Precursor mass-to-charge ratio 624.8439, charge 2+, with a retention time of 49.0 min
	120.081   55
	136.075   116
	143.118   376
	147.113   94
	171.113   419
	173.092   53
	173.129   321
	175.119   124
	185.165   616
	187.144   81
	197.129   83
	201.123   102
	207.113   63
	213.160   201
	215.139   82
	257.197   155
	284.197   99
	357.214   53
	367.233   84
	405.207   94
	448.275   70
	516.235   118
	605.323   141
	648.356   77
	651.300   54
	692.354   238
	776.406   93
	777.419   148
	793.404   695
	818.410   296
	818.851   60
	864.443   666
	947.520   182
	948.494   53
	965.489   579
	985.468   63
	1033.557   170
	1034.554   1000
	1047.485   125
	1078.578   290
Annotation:
175.12 y1
405.21 y3
605.32 y5
692.35 y6
793.40 y7
864.44 y8
965.49 y9
1078.58 y10
171.11 b2
284.20 b3
367.23 b4-18
143.12 a2
173.09 int TA
173.13 int SL-28
187.14 int LT-28
197.13 int LT-18
201.12 int SL
215.14 int LT
Suggested sequence: AVLTATSSLTER
Confidence in the match: 99%
Other contenders: none
Elemental formula: C52H93N15O20
Error: +0.9 ppm
Precursor neutral mass: 1247.673 Da
Probable co-eluting peptide: VISGIQAETSIK (2+, m/z 623.36): y1 147.11, b2 213.16, b4 357.21, y4 448.28, y6 648.36, y10 1033.56

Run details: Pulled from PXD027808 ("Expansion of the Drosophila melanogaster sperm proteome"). The sample originates from Drosophila melanogaster. Experimental condition: strain: w1118; material: sperm from seminal vesicles; time: 7 days old; medium: cornmeal medium. Protease: trypsin. The data come from Q Exactive.